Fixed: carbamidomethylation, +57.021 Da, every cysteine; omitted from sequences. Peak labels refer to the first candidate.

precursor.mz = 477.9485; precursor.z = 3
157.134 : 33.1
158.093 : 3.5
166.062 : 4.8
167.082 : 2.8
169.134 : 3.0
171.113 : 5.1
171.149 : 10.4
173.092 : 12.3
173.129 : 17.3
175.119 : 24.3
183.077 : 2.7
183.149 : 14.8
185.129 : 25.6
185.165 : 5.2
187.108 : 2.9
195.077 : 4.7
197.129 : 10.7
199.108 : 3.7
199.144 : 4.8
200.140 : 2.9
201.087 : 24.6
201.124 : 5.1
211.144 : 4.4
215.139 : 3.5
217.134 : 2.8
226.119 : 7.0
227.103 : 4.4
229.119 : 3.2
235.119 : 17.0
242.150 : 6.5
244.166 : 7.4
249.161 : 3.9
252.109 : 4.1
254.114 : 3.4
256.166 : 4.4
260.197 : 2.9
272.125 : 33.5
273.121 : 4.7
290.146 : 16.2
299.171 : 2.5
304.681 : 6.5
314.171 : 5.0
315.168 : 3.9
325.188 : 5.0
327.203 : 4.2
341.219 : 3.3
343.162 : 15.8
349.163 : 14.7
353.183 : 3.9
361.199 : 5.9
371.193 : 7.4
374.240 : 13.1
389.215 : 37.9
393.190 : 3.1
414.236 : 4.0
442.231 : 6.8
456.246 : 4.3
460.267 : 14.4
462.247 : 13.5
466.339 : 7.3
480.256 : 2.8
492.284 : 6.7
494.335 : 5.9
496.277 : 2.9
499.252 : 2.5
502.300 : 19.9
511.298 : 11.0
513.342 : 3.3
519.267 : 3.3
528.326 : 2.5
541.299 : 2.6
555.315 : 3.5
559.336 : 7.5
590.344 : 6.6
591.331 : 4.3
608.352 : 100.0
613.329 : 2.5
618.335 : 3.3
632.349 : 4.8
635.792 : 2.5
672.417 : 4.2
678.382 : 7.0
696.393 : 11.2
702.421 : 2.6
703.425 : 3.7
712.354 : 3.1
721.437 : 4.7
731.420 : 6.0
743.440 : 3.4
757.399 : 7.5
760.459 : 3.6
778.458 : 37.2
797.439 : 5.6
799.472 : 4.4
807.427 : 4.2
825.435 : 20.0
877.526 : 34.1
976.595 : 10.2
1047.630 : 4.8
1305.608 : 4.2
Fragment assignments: 157.13: a2, 185.13: b2, 242.15: int. AAV, 254.11: int. AEA-H2O, 256.17: int. VVG, 260.20: y2, 272.13: int. AEA, 304.68: y5^2, 314.17: b3, 327.20: int. AVVG, 341.22: int. AAVV, 343.16: int. AEAA, 349.16: int. PHN, 371.19: int. EAAV, 374.24: y3, 456.25: b5, 462.25: int. IPHN, 511.30: y4, 555.32: b6, 591.33: y5-NH3, 608.35: y5, 721.44: y6, 778.46: y7, 877.53: y8, 976.60: y9, 1047.63: y10
Plausible peptides: {"IAEAAVVGIPHNIK": 0.99}
Chemical formula: C65H110N18O18
Calculated monoisotopic mass: 1430.8245 Da
Matched intensity: 44%
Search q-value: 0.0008

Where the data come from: The protease here was trypsin. Instrument: Orbitrap Exploris 480 (fragmentation by HCD).